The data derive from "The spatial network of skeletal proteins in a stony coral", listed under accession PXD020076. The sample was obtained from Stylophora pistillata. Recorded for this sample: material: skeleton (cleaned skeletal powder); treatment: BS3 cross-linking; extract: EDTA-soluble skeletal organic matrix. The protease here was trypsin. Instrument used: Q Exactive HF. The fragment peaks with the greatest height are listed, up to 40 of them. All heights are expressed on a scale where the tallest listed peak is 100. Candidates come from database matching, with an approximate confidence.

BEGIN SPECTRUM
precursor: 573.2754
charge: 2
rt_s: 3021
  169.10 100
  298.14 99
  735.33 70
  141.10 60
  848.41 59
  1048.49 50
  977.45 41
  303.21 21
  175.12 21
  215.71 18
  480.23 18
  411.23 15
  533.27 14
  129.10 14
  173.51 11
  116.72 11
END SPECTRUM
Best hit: PAEISDDDRK, probability 0.99
Molecular formula: C46H76N14O20
Precursor error: +0.2 ppm
Backbone bonds with an ion: 6 of 9
Precursor neutral mass: 1144.536 Da
Order taken from the database: S5-D6, R9-K10
Assignments: y1-H2O+ = 129.10, a2+ = 141.10, b2+ = 169.10, b3+ = 298.14, y2+ = 303.21, b4+ = 411.23, y8-H2O++ = 480.23, y4+ = 533.27, y6+ = 735.33, y7+ = 848.41, y8+ = 977.45, y9+ = 1048.49